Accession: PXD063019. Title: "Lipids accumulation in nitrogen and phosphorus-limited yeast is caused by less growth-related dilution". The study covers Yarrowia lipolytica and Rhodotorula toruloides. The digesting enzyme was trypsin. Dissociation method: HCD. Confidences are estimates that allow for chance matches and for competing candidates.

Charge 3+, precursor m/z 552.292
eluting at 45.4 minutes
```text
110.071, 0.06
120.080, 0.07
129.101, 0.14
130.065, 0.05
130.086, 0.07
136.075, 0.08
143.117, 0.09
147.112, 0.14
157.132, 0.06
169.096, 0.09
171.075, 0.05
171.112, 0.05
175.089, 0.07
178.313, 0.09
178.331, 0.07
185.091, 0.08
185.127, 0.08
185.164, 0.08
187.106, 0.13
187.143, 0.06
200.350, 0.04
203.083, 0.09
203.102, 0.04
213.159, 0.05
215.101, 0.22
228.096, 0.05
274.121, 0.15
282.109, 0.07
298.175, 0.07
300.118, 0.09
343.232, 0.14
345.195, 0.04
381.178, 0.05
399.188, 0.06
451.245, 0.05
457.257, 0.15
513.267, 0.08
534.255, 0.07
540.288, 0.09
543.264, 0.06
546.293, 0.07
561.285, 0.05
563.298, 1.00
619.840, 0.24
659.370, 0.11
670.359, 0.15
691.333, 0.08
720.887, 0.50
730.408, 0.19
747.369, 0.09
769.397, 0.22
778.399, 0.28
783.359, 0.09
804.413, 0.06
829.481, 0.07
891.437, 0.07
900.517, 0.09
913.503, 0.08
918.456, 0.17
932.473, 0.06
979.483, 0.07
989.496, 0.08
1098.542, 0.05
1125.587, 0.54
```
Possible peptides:
1. VDTTIPDGDREIPVK	99%
Calculated mass: 1653.8574 Da; Intensity explained: 55%; Neutral mass: 1653.854 Da; Order not fixed by the main ion series: P6-D7, G8-I12, P13-V14
Labelled peaks: 129.101 = y1-H2O, 130.086 = y1-NH3, 147.112 = y1, 185.091 = internal TT-H2O, 187.106 = a2, 203.102 = internal TT, 215.101 = b2, 343.232 = y3, 399.188 = b4-H2O, 457.257 = y8++, 546.293 = precursor-H2O+++, 563.298 = y10++, 619.840 = y11++, 670.359 = y12++, 720.887 = y13++, 769.397 = y14-H2O++, 778.399 = y14++, 913.503 = y8, 1125.587 = y10